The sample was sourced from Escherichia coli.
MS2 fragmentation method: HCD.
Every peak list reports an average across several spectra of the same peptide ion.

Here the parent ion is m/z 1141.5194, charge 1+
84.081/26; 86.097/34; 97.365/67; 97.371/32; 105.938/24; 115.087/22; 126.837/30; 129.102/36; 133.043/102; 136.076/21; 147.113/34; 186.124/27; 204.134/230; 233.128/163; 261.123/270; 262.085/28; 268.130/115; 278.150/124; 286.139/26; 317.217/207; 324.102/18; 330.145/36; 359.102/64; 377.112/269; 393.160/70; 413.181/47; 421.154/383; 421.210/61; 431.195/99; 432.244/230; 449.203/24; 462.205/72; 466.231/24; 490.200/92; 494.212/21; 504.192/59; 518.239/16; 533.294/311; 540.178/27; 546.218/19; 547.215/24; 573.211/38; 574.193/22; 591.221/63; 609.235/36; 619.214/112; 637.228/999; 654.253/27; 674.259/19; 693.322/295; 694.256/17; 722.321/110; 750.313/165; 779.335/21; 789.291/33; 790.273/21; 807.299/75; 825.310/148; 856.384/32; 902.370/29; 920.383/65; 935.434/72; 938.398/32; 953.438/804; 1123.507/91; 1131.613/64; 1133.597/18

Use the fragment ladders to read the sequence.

Taking the precursor at m/z 1141.5194 with its charge of 1+, we get a neutral mass of 1140.512 Da.

y ions, from the C-terminus, starting at water plus a proton (19.018):
y1 147.113: +128.095 = K
y2 204.134: +57.021 = G
y3 317.217: +113.083 = L/I
y4 432.244: +115.027 = D
y5 533.294: +101.050 = T
y(n) 693.322: +160.028 = perhaps C + G (order unknown)
y(n) 856.384: +163.062 = Y
y(n) 953.438: +97.054 = P
From the final y ion to the full peptide (MH+): 188.08 = perhaps G + M, or S + T (order unknown)

b ladder from the N-terminus, baseline proton = 1.007:
b(n) 286.139: +285.132 = perhaps E + R, or V + W (order unknown)
b(n) 449.203: +163.064 = Y
b(n) 609.235: +160.032 = perhaps C + G (order unknown)
b(n) 825.310: +216.075 = perhaps C + L/I, or D + T, or E + S (order unknown)
b(n) 938.398: +113.088 = L/I
Whole peptide (MH+, less water) minus the last b ion: 185.11 = perhaps G + K (order unknown)

Combined: <gap 188.08>PY<gap 160.032>TDLGK. These steps give only the mass of each gap. Leu and Ile weigh the same, so both are written L.

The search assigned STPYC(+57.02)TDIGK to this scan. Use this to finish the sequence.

The gap of 188.08 is ST, calculated 188.080.
The gap of 160.032 is C(+57.02), calculated 160.031.
Its calculated mass is 1140.512 Da, and the precursor gives 1140.512.

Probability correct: 0.99
Annotated peaks: 84.08 Imm-K-NH3, 86.10 Imm-L/I, 129.10 y1-H2O, 133.04 Imm-C(cam), 136.08 Imm-Y, 147.11 y1, 186.12 y2-H2O, 204.13 y2, 233.13 int(PY-CO), 261.12 int(PY), 262.09 int(C(+57.02)T), 286.14 b3, 317.22 y3, 324.10 int(YC(+57.02)), 359.10 int(C(+57.02)TD-H2O), 377.11 int(C(+57.02)TD), 421.15 int(PYC(+57.02)), 421.21 a4, 432.24 y4, 449.20 b4, 490.20 int(C(+57.02)TDI), 533.29 y5, 540.18 int(YC(+57.02)TD), 591.22 b5-H2O, 609.24 b5, 637.23 int(PYC(+57.02)TD), 693.32 y6, 750.31 int(PYC(+57.02)TDI), 807.30 b7-H2O, 825.31 b7, 856.38 y7, 920.38 b8-H2O, 935.43 y8-H2O, 938.40 b8, 953.44 y8, 1123.51 parent-H2O